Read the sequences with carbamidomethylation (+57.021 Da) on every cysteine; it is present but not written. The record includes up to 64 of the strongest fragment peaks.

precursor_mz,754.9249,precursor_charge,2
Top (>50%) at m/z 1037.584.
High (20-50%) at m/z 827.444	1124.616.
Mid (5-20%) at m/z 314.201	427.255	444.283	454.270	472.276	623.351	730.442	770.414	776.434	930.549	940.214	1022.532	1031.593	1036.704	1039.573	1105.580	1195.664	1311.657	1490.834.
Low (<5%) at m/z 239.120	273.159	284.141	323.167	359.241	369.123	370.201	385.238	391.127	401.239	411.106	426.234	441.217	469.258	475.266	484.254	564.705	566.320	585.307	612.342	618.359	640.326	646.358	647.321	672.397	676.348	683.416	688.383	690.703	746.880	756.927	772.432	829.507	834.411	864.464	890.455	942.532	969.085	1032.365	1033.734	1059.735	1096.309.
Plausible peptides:
* SILASPLGFYTALR, probability 99%
PTMs: none; Elemental formula: C71H113N17O19; Monoisotopic mass: 1507.8399 Da; Precursor mass error: -3.1 ppm; Explained intensity: 52%; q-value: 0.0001; Protein: Transforming growth factor beta activator LRRC32 (LRRC32, Q14392); Precursor neutral mass: 1507.835 Da; Residues the ladder does not order: S1-L3, P6-L7, Y10-T11, A12-R14
Fragment annotation: 359.241 y3 +ALR, 623.351 y5 +YT, 770.414 y6 +F, 827.444 y7 +G, 1037.584 y9 +PL, 1124.616 y10 +S, 1195.664 y11 +A, 314.201 b3 +SIL, 385.238 b4 +A, 472.276 b5 +S, 646.358 y12-NH3^2, 454.270 b5-H2O, 444.283 a5

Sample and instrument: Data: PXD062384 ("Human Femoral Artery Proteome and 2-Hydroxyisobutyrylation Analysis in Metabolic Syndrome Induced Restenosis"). Source organism: Homo sapiens. enzyme=trypsin. The mass spectrometer was timsTOF Pro. The software merged each recognised isotope cluster into one peak at charge 1.